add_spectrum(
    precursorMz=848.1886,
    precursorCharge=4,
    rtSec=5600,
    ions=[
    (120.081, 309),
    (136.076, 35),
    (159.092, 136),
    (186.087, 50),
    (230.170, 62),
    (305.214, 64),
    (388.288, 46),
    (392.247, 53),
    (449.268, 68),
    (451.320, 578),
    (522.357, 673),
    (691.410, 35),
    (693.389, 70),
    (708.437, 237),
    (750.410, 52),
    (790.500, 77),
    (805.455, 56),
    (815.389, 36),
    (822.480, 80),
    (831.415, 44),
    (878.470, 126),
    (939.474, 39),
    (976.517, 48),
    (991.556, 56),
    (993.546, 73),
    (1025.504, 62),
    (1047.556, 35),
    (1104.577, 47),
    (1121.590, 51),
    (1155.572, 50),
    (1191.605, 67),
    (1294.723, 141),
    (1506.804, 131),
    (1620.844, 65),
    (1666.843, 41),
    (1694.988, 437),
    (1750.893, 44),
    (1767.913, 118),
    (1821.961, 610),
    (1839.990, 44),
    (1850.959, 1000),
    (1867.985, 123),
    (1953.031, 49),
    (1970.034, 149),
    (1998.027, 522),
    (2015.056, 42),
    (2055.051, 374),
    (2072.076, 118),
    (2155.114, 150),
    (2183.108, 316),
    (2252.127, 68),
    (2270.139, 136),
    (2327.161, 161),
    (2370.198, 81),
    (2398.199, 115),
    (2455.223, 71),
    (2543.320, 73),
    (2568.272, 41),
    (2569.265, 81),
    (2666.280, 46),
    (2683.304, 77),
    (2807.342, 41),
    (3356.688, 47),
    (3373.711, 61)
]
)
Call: (tmtpro)-SGPFGQIFRPDNFVFGQSGAGN(-nh3)NWAK(tmtpro)
Certainty: uncertain, 55%
Competing matches: something unlisted, uncertain, 45%
Neutral mass: 3388.725 Da
Fragment matches:
451.320	y(1)
522.357	y(2)
708.437	y(3)
822.480	y(4)
976.517	y(6)
1047.556	y(7)
1104.577	y(8)
1191.605	y(9)
2252.127	y(18)
392.247	b(1)
449.268	b(2)
693.389	b(4)
750.410	b(5)
878.470	b(6)
991.556	b(7)
1294.723	b(9)
1506.804	b(11)
1620.844	b(12)
1767.913	b(13)
2568.272	b(22)
691.410	y(3)-NH3
805.455	y(4)-NH3
1121.590	b(8)-NH3
1750.893	b(13)-NH3
186.087	internal GAG
120.081	imm F
159.092	imm W
305.214	tag ion
2569.265	b(22)+i

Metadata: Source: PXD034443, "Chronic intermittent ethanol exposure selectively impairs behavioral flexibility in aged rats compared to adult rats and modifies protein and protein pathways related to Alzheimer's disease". The sample under study is from Rattus norvegicus. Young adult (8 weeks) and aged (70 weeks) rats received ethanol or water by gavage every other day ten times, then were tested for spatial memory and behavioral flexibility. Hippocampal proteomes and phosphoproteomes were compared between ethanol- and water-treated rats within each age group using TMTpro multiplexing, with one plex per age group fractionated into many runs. Experimental condition: material: hippocampus; time: young adult (8 weeks old at start); tmt mix: ethanol gavage and water gavage rats; fraction: 24. Proteins were proteolysed with trypsin. Mass spectrometer used: Q Exactive HF.